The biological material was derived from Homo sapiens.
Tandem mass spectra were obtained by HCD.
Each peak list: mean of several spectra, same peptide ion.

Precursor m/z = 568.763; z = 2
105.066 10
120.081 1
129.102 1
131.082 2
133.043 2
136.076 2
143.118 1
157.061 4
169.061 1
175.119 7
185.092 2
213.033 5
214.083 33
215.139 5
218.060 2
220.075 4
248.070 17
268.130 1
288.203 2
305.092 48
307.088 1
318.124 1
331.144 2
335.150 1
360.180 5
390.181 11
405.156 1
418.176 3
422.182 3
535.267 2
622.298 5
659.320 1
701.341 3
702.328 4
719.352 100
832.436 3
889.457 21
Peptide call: SC(+57.02)GLPSLSC(+57.02)R
Match confidence: very high
Share of listed intensity explained: 78%; Backbone bonds with an ion: 8 of 9; Source protein: Keratin, type I cuticular Ha3-I (KRT33A, O76009); Position in protein: 4-13; Protein's organism: Homo sapiens; Residues the ladder does not order: S1-C2
Peaks accounted for: immonium C(cam) at 133.043, y1 at 175.119, internal-PS at 185.092, internal-C(+57.02)G at 218.060, a2 at 220.075, b2 at 248.070, b3 at 305.092, y2-17 at 318.124, internal-C(+57.02)GL at 331.144, y2 at 335.150, y6^2+ at 360.180, a4 at 390.181, y3-17 at 405.156, b4 at 418.176, y3 at 422.182, y4 at 535.267, y5 at 622.298, y6-18 at 701.341, y6-17 at 702.328, y6 at 719.352, y7 at 832.436, y8 at 889.457